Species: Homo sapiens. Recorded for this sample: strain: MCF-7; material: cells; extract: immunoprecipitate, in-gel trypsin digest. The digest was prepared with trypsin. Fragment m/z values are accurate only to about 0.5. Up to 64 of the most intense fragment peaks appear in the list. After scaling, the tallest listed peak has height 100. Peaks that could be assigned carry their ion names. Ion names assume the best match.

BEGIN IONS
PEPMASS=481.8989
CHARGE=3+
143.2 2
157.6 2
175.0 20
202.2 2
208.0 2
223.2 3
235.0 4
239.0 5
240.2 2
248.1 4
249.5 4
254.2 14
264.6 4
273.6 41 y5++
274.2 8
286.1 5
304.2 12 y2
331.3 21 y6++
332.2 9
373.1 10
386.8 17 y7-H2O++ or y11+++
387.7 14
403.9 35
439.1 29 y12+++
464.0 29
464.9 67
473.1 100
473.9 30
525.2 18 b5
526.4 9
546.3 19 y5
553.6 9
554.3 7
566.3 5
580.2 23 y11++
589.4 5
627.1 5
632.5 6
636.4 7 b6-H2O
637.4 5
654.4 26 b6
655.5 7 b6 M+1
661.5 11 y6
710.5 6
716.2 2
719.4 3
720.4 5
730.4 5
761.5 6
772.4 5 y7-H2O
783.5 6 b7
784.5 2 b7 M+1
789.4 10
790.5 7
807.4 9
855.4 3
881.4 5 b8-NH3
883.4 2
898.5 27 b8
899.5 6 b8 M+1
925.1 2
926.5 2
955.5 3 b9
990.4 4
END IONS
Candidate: ERPAAEEDGGKER
Assignment confidence: firm
Chemical formula: C57H94N20O24
Calculated mass: 1442.6750 Da
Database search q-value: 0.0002
Source protein: BAH and coiled-coil domain-containing protein 1 (BAHCC1, Q9P281)
Residues whose order the peaks leave open: P3-A5, G10-K11, E12-R13